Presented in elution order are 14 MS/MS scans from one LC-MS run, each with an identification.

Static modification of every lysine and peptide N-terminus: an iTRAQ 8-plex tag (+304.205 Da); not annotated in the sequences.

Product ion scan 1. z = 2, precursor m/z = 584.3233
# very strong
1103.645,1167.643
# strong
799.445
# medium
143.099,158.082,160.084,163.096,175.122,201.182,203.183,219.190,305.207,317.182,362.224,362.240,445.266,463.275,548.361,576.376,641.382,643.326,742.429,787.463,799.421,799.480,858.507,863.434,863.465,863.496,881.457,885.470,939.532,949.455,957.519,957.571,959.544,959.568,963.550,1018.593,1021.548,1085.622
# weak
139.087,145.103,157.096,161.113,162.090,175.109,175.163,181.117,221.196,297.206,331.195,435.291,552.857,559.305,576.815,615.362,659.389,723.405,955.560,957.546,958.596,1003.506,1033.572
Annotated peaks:
y1 +R	175.122
y4 +QAA	445.266
b1 +G	362.240
b3 +TL	576.376
b4 +M[Oxidation]	723.405
y6-CH4SO	641.382
y7-CH4SO	742.429
b6-CH4SO	858.507
a2	435.291
Shortlist: {"GTLM[Oxidation]QAAR": "90%"}
Mods: oxidation on M4
Theoretical neutral mass: 1166.6384 Da
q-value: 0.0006

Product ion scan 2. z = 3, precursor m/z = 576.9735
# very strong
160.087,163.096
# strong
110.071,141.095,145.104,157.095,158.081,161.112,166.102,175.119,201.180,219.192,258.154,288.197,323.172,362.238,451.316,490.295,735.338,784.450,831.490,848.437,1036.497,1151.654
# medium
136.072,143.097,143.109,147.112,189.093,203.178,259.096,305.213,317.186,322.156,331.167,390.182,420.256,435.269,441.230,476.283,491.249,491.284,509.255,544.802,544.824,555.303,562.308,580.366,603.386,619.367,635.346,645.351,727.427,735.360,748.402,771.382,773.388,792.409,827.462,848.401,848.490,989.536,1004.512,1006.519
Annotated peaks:
y1 +K	451.316
y2 +E	580.366
b1 +G	362.238
b2 +E	491.284
b3 +A	562.308
b5 +TE	792.409
b7 +ED	1036.497
b4-H2O	645.351
cleaved tag	305.213
Shortlist: {"GEATEEDLEK": "90%"}
Mods: only the fixed ones
Theoretical neutral mass: 1727.9039 Da
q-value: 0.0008

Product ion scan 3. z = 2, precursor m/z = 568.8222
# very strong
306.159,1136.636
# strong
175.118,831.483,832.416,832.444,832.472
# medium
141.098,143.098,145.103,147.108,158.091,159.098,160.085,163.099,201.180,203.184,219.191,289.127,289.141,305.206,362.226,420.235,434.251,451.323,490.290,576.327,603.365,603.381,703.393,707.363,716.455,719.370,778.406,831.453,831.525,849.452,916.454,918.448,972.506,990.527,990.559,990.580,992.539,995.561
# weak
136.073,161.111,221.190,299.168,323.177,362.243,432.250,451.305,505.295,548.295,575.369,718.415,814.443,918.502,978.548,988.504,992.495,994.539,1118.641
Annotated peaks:
y1 +R	175.118
y7	703.393
b1 +E	434.251
b2 +A	505.295
b3 +A	576.327
b4 +M	707.363
b5 +A	778.406
b6 +A	849.452
y1-NH3	158.091
p	1136.636
Shortlist: {"EAAMAALR": "90%"}
Mods: only the fixed ones
Theoretical neutral mass: 1135.6326 Da
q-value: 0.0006

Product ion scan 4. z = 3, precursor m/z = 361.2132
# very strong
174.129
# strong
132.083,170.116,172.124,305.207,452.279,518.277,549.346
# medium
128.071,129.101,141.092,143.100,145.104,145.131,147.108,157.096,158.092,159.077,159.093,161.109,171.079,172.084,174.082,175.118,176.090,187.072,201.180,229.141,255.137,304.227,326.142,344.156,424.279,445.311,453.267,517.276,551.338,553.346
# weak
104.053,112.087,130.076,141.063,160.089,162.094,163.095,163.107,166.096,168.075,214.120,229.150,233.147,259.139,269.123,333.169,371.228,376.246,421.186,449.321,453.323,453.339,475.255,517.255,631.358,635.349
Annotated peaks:
y1 +R	175.118
y5	517.276
y5++	259.139
b1 +F	452.279
y1-NH3	158.092
y3-NH3	344.156
a1	424.279
imm(R-NH3)	112.087
Shortlist: {"FIGVGER": "90%"}
Mods: only the fixed ones
Theoretical neutral mass: 1080.6234 Da
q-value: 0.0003

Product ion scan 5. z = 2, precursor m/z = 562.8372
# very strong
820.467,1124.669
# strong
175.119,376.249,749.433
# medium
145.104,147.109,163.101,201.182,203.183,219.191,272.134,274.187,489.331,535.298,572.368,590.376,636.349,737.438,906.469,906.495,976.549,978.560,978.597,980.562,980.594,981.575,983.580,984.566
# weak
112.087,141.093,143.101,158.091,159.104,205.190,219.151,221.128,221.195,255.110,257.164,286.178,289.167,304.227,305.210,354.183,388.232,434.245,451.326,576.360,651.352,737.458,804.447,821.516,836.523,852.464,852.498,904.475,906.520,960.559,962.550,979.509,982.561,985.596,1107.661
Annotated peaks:
y1 +R	175.119
y2 +N	289.167
y3 +V	388.232
y4 +F	535.298
y5 +T	636.349
y6 +L	749.433
b1 +A	376.249
b2 +L	489.331
b3 +T	590.376
b4 +F	737.458
b5 +V	836.523
y1-NH3	158.091
y2-NH3	272.134
b3-H2O	572.368
imm(R-NH3)	112.087
Shortlist: {"ALTFVNR": "99%"}
Mods: only the fixed ones
Theoretical neutral mass: 1123.6656 Da
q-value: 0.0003

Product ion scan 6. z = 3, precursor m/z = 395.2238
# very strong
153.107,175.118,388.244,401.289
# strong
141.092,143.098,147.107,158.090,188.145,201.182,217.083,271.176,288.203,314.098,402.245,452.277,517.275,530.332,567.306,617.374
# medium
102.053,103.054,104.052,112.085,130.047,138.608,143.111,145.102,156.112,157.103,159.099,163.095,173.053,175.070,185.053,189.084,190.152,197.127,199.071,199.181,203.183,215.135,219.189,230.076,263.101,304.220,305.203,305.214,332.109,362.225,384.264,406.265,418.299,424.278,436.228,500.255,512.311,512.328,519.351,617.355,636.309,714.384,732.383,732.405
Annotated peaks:
y1 +R	175.118
y2 +I	288.203
y3 +I	401.289
y4 +E	530.332
y5 +S	617.355
y6 +D	732.383
b1 +F	452.277
b2 +D	567.306
y1-NH3	158.090
y2-NH3	271.176
y3-NH3	384.264
y4-H2O	512.311
y6-H2O	714.384
a1	424.278
int DSE-H2O	314.098
int DSE	332.109
imm(E)	102.053
imm(R-NH3)	112.085
cleaved tag	305.214
Shortlist: {"FDSEIIR": "99%"}
Mods: only the fixed ones
Theoretical neutral mass: 1182.6551 Da
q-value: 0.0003

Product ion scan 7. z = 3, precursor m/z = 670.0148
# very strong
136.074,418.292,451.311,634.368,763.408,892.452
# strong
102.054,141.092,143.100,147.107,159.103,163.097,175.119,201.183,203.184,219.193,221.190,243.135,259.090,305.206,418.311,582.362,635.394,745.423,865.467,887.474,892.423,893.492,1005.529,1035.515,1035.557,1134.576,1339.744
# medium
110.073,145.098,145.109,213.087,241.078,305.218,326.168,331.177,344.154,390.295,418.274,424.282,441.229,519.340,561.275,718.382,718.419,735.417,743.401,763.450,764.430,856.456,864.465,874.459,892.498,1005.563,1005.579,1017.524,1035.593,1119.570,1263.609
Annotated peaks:
y1 +K	451.311
y2 +M	582.362
y3 +Y	745.423
y4 +E	874.459
b1 +L	418.292
b2 +T	519.340
b3 +D	634.368
b4 +E	763.408
b5 +E	892.452
b6 +I	1005.529
b7 +E	1134.576
b8 +E	1263.609
y4-H2O	856.456
a1	390.295
a4	735.417
int EE-H2O	241.078
int EE	259.090
imm(E)	102.054
imm(Y)	136.074
Shortlist: {"LTDEEIEEYMK": "99%"}
Mods: only the fixed ones
Theoretical neutral mass: 2007.0332 Da
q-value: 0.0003

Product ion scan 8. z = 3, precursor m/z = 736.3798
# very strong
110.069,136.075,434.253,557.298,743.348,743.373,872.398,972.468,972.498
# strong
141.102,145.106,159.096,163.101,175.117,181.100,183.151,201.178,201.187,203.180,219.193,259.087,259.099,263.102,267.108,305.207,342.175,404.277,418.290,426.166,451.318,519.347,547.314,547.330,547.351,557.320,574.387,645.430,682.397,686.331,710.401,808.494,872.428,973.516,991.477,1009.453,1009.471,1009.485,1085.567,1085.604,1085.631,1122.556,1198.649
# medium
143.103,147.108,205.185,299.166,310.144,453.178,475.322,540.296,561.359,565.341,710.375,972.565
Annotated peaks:
y1 +R	175.117
y5	557.298
y6 +E	686.331
y7 +G	743.373
y8 +E	872.398
y9 +H	1009.471
y10 +I	1122.556
b1 +E	434.253
b2 +I	547.330
b3 +Y	710.401
b5 +FD	972.498
b6 +I	1085.567
b7 +I	1198.649
y3-NH3	342.175
y9-H2O	991.477
a2	519.347
a3	682.397
int FD	263.102
int HE	267.108
int YFD	426.166
imm(H)	110.069
imm(Y)	136.075
Shortlist: {"EIYFDIIHEGEPTPSR": "99%"}
Mods: only the fixed ones
Theoretical neutral mass: 2206.1213 Da
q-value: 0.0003

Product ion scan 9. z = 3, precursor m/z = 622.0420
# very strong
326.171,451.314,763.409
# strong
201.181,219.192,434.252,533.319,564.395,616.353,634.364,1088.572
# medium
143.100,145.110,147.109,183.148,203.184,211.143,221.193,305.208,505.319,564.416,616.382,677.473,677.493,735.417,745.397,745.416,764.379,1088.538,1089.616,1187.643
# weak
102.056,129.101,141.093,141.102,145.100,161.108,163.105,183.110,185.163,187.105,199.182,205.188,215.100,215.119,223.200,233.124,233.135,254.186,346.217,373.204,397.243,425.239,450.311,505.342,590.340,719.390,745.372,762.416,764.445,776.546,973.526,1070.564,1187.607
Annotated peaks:
y1 +K	451.314
y2 +I	564.395
y3 +L	677.493
y4 +V	776.546
b1 +E	434.252
b2 +V	533.319
b3 +T	634.364
b4 +E	763.409
b6 +PL	973.526
b7 +D	1088.572
b8 +V	1187.643
b3-H2O	616.353
b4-H2O	745.397
b7-H2O	1070.564
a2	505.319
a4	735.417
int PL-CO	183.148
int DV-CO	187.105
int PL	211.143
int DV	215.100
int PLD	326.171
int PLDV	425.239
cleaved tag	305.208
Shortlist: {"EVTEPLDVLIK": "99%"}
Mods: only the fixed ones
Theoretical neutral mass: 1863.1178 Da
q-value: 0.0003

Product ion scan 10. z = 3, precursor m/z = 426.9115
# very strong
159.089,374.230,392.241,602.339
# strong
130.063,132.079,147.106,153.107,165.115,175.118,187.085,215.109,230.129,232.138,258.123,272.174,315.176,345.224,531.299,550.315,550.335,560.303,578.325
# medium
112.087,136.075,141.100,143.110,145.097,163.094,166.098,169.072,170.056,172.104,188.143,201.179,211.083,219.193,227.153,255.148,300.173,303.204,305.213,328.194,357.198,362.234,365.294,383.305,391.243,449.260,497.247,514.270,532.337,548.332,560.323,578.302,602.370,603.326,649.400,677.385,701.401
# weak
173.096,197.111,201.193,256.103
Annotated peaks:
y1 +R	175.118
y2 +G	232.138
y3 +I	345.224
y4 +W	531.299
y5 +A	602.339
y6 +V	701.401
b1 +S	392.241
b2 +W	578.325
b3 +V	677.385
y2-NH3	215.109
y3-NH3	328.194
y4-NH3	514.270
b2-H2O	560.303
a2	550.335
a3	649.400
int AW-CO	230.129
int AW	258.123
imm(R-NH3)	112.087
imm(W)	159.089
Shortlist: {"SWVAWIGR": "99%"}
Mods: only the fixed ones
Theoretical neutral mass: 1277.7187 Da
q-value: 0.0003

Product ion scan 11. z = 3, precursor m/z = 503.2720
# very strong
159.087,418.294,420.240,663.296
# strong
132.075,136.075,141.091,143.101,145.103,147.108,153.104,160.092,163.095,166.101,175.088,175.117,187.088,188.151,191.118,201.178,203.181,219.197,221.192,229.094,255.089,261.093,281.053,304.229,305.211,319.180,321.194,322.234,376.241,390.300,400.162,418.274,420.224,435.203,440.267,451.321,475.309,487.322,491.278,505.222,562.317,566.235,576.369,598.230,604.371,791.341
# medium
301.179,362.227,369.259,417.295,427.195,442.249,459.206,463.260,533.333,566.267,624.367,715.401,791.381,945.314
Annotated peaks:
y1 +R	175.117
y3 +ME	435.203
y4 +M	566.235
y5 +P	663.296
y7 +GA	791.341
b1 +I	418.294
b2 +W	604.371
a1	390.300
a2	576.369
cleaved tag	305.211
Shortlist: {"IWLGAPMMER": "99%"}
Mods: only the fixed ones
Theoretical neutral mass: 1506.7994 Da
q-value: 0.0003

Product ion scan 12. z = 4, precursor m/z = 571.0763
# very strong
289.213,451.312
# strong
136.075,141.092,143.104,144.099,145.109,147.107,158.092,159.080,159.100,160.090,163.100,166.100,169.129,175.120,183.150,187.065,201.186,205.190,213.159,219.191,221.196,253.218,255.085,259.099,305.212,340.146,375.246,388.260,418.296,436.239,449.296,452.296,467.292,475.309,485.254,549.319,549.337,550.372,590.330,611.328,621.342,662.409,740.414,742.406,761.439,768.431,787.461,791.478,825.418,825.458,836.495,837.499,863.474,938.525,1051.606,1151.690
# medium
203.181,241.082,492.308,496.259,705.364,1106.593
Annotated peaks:
y1 +K	451.312
b2 +ML	549.337
b3 +L	662.409
b4 +E	791.478
cleaved tag	305.212
Shortlist: {"MLLEGEEVVIVNAEK": "90%"}
Mods: only the fixed ones
Theoretical neutral mass: 2280.2860 Da
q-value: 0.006

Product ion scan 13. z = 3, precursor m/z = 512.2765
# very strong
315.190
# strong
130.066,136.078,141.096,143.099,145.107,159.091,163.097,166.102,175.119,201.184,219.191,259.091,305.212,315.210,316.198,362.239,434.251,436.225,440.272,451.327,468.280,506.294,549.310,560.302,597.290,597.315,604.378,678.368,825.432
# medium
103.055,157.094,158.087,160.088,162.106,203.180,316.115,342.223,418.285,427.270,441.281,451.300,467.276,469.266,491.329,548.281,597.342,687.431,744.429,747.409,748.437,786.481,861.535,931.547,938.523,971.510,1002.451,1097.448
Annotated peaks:
y1 +R	175.119
y3 +NF	436.225
y4 +I	549.310
y5 +E	678.368
y6 +F	825.432
y7 +I	938.523
b1 +Y	468.280
b2 +E	597.315
imm(Y)	136.078
cleaved tag	305.212
Shortlist: {"YEIFEINFR": "99%"}
Mods: only the fixed ones
Theoretical neutral mass: 1533.8134 Da
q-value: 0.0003

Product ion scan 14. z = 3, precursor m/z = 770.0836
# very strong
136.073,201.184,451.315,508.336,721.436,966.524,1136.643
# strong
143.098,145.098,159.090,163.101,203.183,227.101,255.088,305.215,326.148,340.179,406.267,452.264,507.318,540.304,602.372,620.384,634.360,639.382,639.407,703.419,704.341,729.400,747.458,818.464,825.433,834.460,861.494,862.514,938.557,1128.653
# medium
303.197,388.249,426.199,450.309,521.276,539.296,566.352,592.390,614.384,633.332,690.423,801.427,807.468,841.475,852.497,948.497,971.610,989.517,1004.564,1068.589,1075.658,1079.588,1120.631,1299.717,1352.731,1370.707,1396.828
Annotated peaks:
y1 +K	451.315
y2 +G	508.336
y3 +M	639.382
y5 +AD	825.433
b1 +T	406.267
b2 +T	507.318
b3 +L	620.384
b4 +T	721.436
b5 +M	852.497
b6 +N	966.524
b7 +L	1079.588
b8 +G	1136.643
b9 +Y	1299.717
b10 +A	1370.707
b3-H2O	602.372
b4-H2O	703.419
b5-H2O	834.460
b6-H2O	948.497
b10-H2O	1352.731
a3	592.390
imm(Y)	136.073
cleaved tag	305.215
Shortlist: {"TTLTMNLGYALADMGK": "99%"}
Mods: only the fixed ones
Theoretical neutral mass: 2307.2428 Da
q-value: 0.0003

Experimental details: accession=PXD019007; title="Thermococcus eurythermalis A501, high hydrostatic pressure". The sample under study is from Thermococcus eurythermalis. Quantitative proteomics of the hyperthermophilic, piezophilic archaeon Thermococcus eurythermalis A501 under extreme stresses, here high hydrostatic pressure. Cells grown at 40 MPa (at 85°C and 95°C) were compared with the optimal condition (85°C, pH 7, 2.3% NaCl, 10 MPa), using quadruplicate cultures and 8-plex iTRAQ labelling. Conditions of this sample: strain: A501; material: cells; medium: Thermococcales rich medium; genome: CP008887-CP008888. enzyme=trypsin. The peptides were measured on TripleTOF 5600.